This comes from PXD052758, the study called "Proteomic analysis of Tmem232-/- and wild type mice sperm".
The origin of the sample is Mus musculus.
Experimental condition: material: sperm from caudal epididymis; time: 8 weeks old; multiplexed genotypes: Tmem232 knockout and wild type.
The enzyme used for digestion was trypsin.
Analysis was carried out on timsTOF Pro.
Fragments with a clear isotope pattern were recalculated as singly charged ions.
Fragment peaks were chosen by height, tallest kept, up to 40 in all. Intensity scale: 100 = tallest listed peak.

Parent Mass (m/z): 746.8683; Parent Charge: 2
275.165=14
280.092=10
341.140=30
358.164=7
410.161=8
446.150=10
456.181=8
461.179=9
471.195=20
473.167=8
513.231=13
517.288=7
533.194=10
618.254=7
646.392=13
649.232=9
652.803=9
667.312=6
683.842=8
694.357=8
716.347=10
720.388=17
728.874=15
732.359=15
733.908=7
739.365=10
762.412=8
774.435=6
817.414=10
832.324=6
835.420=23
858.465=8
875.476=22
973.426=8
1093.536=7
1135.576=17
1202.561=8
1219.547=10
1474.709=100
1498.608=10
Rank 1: QTQMETEKLEQK
Confidence: good, 90%
Lower-ranked matches: none in contention
Formula: C61H105N17O24S
Theoretical neutral mass: 1491.7239 Da
Precursor mass error: -1.2 ppm
Cleavages seen: 4 of 11
Observed mass: 1491.722 Da
Peak assignments: y4 at 517.288, y6 +EK at 774.435, y7 +T at 875.476, y9 +ME at 1135.576, b5 at 618.254, y7-NH3 at 858.465, b3-NH3 at 341.140, b4-H2O at 471.195